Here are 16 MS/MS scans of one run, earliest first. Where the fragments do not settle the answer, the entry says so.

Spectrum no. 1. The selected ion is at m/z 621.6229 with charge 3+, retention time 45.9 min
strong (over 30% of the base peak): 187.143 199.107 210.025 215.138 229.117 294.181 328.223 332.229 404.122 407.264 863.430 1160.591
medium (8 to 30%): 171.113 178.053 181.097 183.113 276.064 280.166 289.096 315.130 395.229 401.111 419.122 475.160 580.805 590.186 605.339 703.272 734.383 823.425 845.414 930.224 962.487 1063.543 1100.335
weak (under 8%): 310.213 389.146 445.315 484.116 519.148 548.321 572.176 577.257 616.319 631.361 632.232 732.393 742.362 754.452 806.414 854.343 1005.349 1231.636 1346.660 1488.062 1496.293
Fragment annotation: y6 863.430 | y9 1160.591 | int DC(cam)Q 404.122 | b2 229.117 | y2 332.229 | y9^2+ 580.805 | y7 962.487 | y5 734.383 | int C(cam)QDA 475.160 | y8 1063.543 | y4 605.339 | b6 703.272 | int QDA 315.130 | y6-18 845.414 | int EEC(cam) 419.122 | int EEC(cam)-18 401.111 | y10 1231.636 | y11 1346.660 | b3 389.146 | int DC(cam)QD 519.148 | y3 445.315 | b5 632.232 | y10^2+ 616.319
Candidate peptides:
- IDC(cam)QDAPTVEEC(cam)IK(cam)K | likely
- IDC(cam)QDAPTVEEC(cam)IKK(cam) | long shot
The doubt is over which residue is modified.

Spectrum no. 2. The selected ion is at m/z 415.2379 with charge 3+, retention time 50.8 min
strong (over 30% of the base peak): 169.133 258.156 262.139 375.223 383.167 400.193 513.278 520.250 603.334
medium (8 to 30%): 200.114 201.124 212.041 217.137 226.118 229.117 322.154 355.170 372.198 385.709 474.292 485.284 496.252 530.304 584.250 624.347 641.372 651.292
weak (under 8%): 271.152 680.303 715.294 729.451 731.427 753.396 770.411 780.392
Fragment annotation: b3 400.193 | y2 262.139 | b4 513.278 | b3-17 383.167 | y3 375.223 | y5 603.334 | a3 372.198 | a4 485.284 | b5 641.372 | int EV-28 201.124 | y4 474.292 | int EV 229.117 | b6^2+ 385.709 | b1 200.114 | b5-17 624.347 | b4-17 496.252 | b2 271.152 | y6 731.427 | b6 770.411
Candidate peptides:
- (carb)-RAELKEVLDK | very likely
Modified residues: carbamylation on the N-terminus | Elemental formula: C53H94N16O18 | Matched intensity: 64% | Cleavages seen: 8 of 9 | From protein: Apolipoprotein A-I (APOA1, B5XBH3) | Species: Salmo salar | Order taken from the database: D9-K10

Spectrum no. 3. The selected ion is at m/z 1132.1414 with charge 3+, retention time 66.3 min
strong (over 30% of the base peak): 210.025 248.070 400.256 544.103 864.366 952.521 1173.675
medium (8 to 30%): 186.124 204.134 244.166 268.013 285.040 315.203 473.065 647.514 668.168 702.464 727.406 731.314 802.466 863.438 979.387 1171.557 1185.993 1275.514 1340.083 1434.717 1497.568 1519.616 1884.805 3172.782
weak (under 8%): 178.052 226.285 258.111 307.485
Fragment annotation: y4 400.256 | b2 248.070 | y8 864.366 | y9 979.387 | y2 204.134 | y23-17^2+ 1340.083 | y2-18 186.124
Candidate peptides:
- SC(cam)STTC(cam)QSLNIQEVC(cam)KEEC(cam)VDGC(cam)SC(cam)PVGK as its M+2 isotope | toss-up

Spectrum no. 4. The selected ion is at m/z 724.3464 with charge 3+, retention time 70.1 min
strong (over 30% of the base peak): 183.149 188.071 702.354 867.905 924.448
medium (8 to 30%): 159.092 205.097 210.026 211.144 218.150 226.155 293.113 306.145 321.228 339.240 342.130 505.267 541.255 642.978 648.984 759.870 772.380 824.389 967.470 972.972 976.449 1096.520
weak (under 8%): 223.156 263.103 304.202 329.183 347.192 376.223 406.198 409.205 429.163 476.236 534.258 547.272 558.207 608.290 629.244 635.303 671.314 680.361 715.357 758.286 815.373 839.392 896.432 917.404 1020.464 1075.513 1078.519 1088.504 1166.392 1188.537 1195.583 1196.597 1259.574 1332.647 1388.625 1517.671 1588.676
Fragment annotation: y14^2+ 867.905 | y11^2+ 702.354 | a2 183.149 | b2 211.144 | Imm-W 159.092 | int PED 342.130 | b12 1332.647 | int PEDSE 558.207 | int PEDSEA 629.244 | int PEDS 429.163 | b5-18 534.258
Candidate peptides:
- PLPEDSEAEVHKEFETWK | toss-up

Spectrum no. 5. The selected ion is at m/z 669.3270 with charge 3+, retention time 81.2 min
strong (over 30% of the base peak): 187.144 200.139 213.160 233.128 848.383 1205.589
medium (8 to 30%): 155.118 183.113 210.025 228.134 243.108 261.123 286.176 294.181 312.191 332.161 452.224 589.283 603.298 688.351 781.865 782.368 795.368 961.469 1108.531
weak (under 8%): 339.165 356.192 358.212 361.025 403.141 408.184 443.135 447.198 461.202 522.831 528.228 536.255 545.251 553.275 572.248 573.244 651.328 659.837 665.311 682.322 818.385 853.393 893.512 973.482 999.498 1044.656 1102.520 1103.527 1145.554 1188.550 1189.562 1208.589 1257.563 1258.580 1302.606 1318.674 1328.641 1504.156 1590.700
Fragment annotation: y9 1205.589 | a2 200.139 | y6 848.383 | b2 228.134 | y4 589.283 | y9^2+ 603.298 | b8-18 782.368 | y7 961.469 | y3 452.224 | int GGQ 243.108 | y5 688.351 | y8 1108.531 | int C(cam)GGQ 403.141 | y9-17 M+1 1189.562 | int LPF 358.212 | y9-17 1188.550 | y10-17^2+ 651.328 | int GGQL 356.192 | y10 1318.674 | y10^2+ 659.837
Candidate peptides:
- NLGC(cam)GGQLPFIC(cam)VHNYR as its M+1 isotope | near certain
Modified residues: carbamidomethylation on C4 and carbamidomethylation on C12 | Elemental formula: C87H133N27O24S2 | Matched intensity: 48% | Cleavages seen: 9 of 16 | From protein: Ladderlectin (LOC106602162, A0A1S3REA7) | Species: Salmo salar | Order taken from the database: N1-L2, G3-Q7, N15-R17

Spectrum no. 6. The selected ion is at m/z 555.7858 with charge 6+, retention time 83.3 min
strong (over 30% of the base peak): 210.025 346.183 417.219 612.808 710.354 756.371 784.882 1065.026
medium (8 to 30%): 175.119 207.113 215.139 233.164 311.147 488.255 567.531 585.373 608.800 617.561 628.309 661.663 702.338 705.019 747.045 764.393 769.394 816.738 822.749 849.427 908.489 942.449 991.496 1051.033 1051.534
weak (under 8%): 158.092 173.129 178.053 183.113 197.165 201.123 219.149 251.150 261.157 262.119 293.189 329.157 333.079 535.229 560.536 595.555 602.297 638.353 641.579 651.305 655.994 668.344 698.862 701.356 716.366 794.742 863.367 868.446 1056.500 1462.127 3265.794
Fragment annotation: y3 346.183 | y4 417.219 | b17^2+ 1065.026 | b17^3+ 710.354 | b15^3+ 628.309 | y1 175.119 | b7 908.489 | b16^2+ 991.496 | y5 488.255 | b20^3+ 822.749 | b11-18^2+ 701.356 | y3-17 329.157 | y1-17 158.092 | b17-17^2+ 1056.500 | y6 602.297
Candidate peptides:
- YRIFTLNHSMRPHNDVFHISIFNAAGNR as its M+2 isotope | very likely
Modified residues: none | Elemental formula: C149H223N47O39S | Matched intensity: 38% | Cleavages seen: 10 of 27 | From protein: Complement C4 (LOC106573398, A0ABM3EVL7) | Species: Salmo salar | Order taken from the database: Y1-N7, H8-D15, H18-S20, I21-F22, G26-N27

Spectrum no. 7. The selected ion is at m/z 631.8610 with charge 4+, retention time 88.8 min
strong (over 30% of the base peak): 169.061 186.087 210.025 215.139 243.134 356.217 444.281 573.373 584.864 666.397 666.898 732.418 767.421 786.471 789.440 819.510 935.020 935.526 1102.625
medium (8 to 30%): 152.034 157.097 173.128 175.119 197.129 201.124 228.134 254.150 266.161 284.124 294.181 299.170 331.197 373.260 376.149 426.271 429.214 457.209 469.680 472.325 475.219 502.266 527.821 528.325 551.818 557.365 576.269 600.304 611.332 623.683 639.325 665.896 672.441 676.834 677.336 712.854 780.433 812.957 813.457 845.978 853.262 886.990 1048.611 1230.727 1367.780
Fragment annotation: y10 1102.625 | b2 186.087 | y5 573.373 | y16^2+ M+1 935.526 | b2-17 169.061 | y16^2+ 935.020 | int PFKEHK 767.421 | int IEI 356.217 | y7 819.510 | y1 175.119 | y3 373.260 | y4 472.325 | int PFKEH 639.325 | y16^3+ 623.683 | y6 672.441 | y11 1230.727 | int PFKE 502.266 | int PAD 284.124 | y10^2+ 551.818 | b3 299.170 | y14^2+ M+1 813.457 | y14^2+ 812.957 | y12 1367.780
Candidate peptides:
- GQIEIIPFKEHKPADFVTVVVR as its M+2 isotope | near certain
Modified residues: none | Elemental formula: C118H188N30O31 | Matched intensity: 44% | Cleavages seen: 13 of 21 | From protein: Complement C4 (LOC106612870, A0A1S3T028) | Species: Salmo salar | Order taken from the database: G1-Q2, E4-I6, P7-F8, K9-E10, P13-D15

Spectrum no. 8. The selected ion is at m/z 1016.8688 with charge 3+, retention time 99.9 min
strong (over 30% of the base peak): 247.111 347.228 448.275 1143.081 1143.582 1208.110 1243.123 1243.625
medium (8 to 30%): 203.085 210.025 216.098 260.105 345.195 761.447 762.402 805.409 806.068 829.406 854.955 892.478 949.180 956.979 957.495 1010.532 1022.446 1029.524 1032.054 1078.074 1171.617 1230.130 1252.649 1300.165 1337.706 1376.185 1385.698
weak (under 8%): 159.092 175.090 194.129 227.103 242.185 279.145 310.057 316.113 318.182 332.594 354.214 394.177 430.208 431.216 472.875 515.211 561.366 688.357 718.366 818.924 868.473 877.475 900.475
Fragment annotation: y20-18^2+ 1143.582 | y7-17^2+ 448.275 | precursor-17^3+ 1010.532 | b23-18^2+ 1171.617 | b16^2+ 762.402 | y15^2+ 854.955 | b17^2+ 818.924 | Imm-W 159.092 | b3 318.182
Candidate peptides:
- GFLPAASVKHGSWGAGLEMHTKPWVRAR as its M+2 isotope | toss-up

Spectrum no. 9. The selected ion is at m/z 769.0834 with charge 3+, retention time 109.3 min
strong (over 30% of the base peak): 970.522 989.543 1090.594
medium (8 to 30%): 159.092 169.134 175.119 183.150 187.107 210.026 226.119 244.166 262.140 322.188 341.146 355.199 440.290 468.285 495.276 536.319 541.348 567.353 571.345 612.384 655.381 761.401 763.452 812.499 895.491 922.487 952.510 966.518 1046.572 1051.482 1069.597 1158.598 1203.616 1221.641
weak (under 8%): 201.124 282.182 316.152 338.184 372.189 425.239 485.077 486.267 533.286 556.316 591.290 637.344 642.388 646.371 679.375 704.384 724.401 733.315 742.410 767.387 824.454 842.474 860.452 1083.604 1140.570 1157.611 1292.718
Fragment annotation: y8 989.543 | b9 970.522 | y9 1090.594 | y10 1221.641 | y6 763.452 | y1 175.119 | b2-17 226.119 | y8^2+ 495.276 | b9-18 952.510 | y4 536.319 | b6 655.381 | y2 322.188 | y10-18 1203.616 | int PEN 341.146 | int VS 187.107 | b8-17 824.454 | b7-18 724.401 | b3 372.189 | b10 1083.604 | y8-18^2+ 486.267 | b7 742.410 | b5 556.316 | int SVE 316.152
Candidate peptides:
- NKEIAVSVEIMTPENITIFR as its M+1 isotope | near certain
Modified residues: none | Elemental formula: C102H170N26O32S | Matched intensity: 47% | Cleavages seen: 12 of 19 | Order taken from the database: N1-E3, I4-A5, V8-E9, P13-E14, N15-I16, T17-I18

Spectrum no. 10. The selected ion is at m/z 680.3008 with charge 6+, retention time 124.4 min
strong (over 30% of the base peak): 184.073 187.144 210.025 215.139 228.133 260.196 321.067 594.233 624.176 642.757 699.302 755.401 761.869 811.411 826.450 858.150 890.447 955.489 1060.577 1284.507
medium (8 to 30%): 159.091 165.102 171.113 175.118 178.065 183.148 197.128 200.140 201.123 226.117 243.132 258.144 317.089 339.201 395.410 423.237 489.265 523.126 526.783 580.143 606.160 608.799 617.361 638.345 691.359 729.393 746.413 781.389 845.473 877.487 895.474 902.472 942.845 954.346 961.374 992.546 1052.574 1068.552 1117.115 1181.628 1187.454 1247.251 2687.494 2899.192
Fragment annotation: y13^2+ 761.869 | y2 260.196 | b2 321.067 | y14^2+ 811.411 | b5 624.176 | y16^2+ 890.447 | y7 845.473 | b16^2+ 954.346 | b4 523.126 | b5-18 606.160 | y6 746.413 | y5 617.361 | y11^2+ 638.345 | y7^2+ 423.237 | y4 489.265 | int SAV 258.144
Candidate peptides:
- C(cam)C(cam)SDTPPEDC(cam)ERDVADLFQSAVC(cam)SSETLVEKNDLK as its M+2 isotope | very likely
Modified residues: carbamidomethylation on C1, carbamidomethylation on C2, carbamidomethylation on C10 and carbamidomethylation on C23 | Elemental formula: C165H264N46O66S4 | Matched intensity: 27% | Cleavages seen: 13 of 34 | Order taken from the database: S3-D4, P6-D16, L17-Q19, S20-A21, C23-S24, S25-L28, N32-D33, L34-K35

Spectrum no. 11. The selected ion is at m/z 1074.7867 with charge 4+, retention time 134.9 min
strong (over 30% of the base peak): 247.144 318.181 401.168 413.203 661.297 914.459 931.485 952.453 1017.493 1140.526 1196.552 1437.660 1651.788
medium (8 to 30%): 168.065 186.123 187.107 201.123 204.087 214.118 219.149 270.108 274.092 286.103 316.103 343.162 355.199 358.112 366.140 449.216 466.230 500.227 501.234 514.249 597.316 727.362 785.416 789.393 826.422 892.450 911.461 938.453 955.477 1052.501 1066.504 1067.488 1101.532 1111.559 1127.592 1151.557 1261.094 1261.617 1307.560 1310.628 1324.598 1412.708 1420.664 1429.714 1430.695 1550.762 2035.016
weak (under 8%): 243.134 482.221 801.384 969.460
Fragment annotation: y6 661.297 | y18^2+ 1017.493 | b9 931.485 | y12 1437.660 | b3 318.181 | b2 247.144 | b9-17 914.459 | y8 952.453 | y14 1651.788 | int PVTD 413.203 | y4 449.216 | y11 1324.598 | int NVE 343.162 | y9 1067.488 | y7 789.393 | b14 1430.695 | a2 219.149 | b8-17 785.416 | y11-17 1307.560 | y13 1550.762 | int NV 214.118 | y16^2+ 911.461 | b11 1127.592 | int PDG 270.108 | y12-17 1420.664 | int NV-28 186.123 | int VT 201.123 | b14-18 1412.708 | int LE 243.134
Candidate peptides:
- VFALNSGLEPVTDSINVEIM(ox)NPDGITLLQEDYKPDNGMK as its M+3 isotope | likely
- VFALNSGLEP(ox)VTDSINVEIMNPDGITLLQEDYKPDNGMK as its M+3 isotope | long shot
The doubt is over which residue is modified.

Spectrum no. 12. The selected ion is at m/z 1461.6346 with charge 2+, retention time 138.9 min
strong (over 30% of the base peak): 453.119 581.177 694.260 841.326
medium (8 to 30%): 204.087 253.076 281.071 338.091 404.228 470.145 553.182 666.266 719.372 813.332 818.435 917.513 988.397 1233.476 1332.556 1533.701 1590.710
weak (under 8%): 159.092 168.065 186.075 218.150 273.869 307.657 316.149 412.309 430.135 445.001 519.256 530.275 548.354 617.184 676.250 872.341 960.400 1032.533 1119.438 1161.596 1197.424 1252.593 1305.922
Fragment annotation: b5 581.177 | b6 694.260 | b7 841.326 | b4 453.119 | y6 719.372 | b8 988.397 | y14 1590.710 | a6 666.266 | b10 1233.476 | b11 1332.556 | a7 813.332 | y3 404.228 | a2 253.076 | b2 281.071 | a5 553.182 | y7 818.435 | y13 1533.701 | b3 338.091 | y8 917.513 | y2 218.150 | b6-18 676.250 | a8 960.400 | y4 519.256 | int PC(cam)DED 617.184 | Imm-W 159.092 | b15-18^2+ 872.341 | b9 1119.438 | y9 1032.533 | int SLD 316.149
Candidate peptides:
- C(pyrocam)HGDQLFFMNVGPC(cam)DEDVVSLDWAK | likely

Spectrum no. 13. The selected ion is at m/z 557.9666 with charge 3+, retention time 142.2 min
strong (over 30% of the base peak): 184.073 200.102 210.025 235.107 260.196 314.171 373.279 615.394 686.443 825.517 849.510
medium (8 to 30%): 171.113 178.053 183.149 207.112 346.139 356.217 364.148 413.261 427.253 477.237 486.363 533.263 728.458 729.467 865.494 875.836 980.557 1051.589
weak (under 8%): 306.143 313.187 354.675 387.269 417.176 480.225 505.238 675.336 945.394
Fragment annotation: y6 686.443 | y7 849.510 | y3 373.279 | int AEI 314.171 | y2 260.196 | y4 486.363 | b2 171.113 | int YAE-18 346.139 | int AEIL 427.253 | b5 533.263 | int YAE 364.148 | int EIL 356.217 | int IAQ 313.187 | b7 675.336 | int YAA 306.143
Candidate peptides:
- GIAQYAAM(ox)YAEILLK as its M+1 isotope | near certain
Modified residues: oxidation on M8 | Elemental formula: C77H123N17O22S | Matched intensity: 40% | Cleavages seen: 8 of 14 | From protein: Apolipoprotein B-100 (LOC106571178, A0A1S3M854) | Species: Salmo salar | Order taken from the database: G1-I2, A3-Y5, A10-E11, L14-K15

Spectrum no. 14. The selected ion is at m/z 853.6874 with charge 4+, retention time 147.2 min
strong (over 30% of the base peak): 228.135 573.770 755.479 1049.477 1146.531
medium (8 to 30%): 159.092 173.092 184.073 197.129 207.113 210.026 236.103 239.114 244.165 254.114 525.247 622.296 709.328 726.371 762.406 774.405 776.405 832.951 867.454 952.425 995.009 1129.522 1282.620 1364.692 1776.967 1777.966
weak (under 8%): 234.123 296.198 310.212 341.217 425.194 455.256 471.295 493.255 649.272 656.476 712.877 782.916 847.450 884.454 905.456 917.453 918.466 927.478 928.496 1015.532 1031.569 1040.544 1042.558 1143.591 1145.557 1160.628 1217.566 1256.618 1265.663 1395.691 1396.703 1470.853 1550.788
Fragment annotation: y10^2+ 573.770 | y10 1146.531 | y9 1049.477 | y8 952.425 | Imm-W 159.092 | b2 197.129 | y9^2+ 525.247 | y6 709.328 | b16 M+1 1777.966 | y10-17 1129.522 | b16 1776.967 | y5 622.296 | b14 1550.788 | int PVL 310.212 | b17-18^2+ 928.496 | b11-17 1143.591 | y4 493.255 | b3 296.198 | b11 1160.628 | b19-18^2+ 1015.532 | y11 1217.566
Candidate peptides:
- VPVLLGVTN(deam)HEFGWILPSSFAPPGWSEGFNR | likely

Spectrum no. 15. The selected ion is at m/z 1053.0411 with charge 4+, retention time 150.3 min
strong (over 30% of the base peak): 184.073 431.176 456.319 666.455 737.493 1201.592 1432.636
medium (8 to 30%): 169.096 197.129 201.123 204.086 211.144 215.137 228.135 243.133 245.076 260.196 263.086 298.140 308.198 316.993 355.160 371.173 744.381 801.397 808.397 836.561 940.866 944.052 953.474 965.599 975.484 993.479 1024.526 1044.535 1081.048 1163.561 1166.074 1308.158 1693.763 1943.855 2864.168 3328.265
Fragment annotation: y6 666.455 | b12 1432.636 | y7 737.493 | y4 456.319 | y9 965.599 | int PC(cam)L 371.173 | y8 836.561 | int PPI 308.198 | y2 260.196 | b2 201.123
Candidate peptides:
- LSGYSYRVEDFDPYPC(cam)LPYPPIIEEELEVAPLPVLK as its M+1 isotope | toss-up

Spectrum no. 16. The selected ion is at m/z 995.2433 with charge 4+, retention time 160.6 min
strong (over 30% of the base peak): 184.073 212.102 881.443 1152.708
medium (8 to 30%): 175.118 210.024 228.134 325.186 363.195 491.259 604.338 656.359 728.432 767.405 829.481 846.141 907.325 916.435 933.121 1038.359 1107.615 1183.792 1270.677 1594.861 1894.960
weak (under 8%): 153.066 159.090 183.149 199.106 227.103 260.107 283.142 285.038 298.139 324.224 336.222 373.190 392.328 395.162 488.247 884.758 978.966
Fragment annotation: y7 881.443 | int PNI 325.186 | y10 1270.677 | y9 1107.615 | y5 604.338 | y6 767.405 | y13 1594.861 | b2 228.134 | b6 656.359 | y3 363.195 | y4 491.259 | y1 175.118 | int PNIY 488.247 | int LQM 373.190 | int APN 283.142
Candidate peptides:
- NLDSLLQMPYGC(cam)GEQNMVLFAPNIYILNYLQSTR as its M+2 isotope | likely
- NLDSLLQ(deam)MPYGC(cam)GEQNMVLFAPNIYILNYLQSTR as its M+1 isotope | long shot
Deamidation and a 13C precursor both add about 1 Da.

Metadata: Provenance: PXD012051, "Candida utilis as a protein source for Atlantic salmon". Sample source (organism): Salmo salar. Atlantic salmon were fed a fishmeal control diet or diets with soybean meal and/or Candida utilis yeast to study distal intestine responses and plasma proteome changes. Plasma from four fish per diet (fishmeal, soybean meal, soybean meal plus 200 g/kg C. utilis, fishmeal plus 200 g/kg C. utilis) was sampled after 30 days of feeding and analysed by label-free proteomics. Sample conditions: material: blood plasma. Protease: trypsin. Instrument of acquisition: Q Exactive.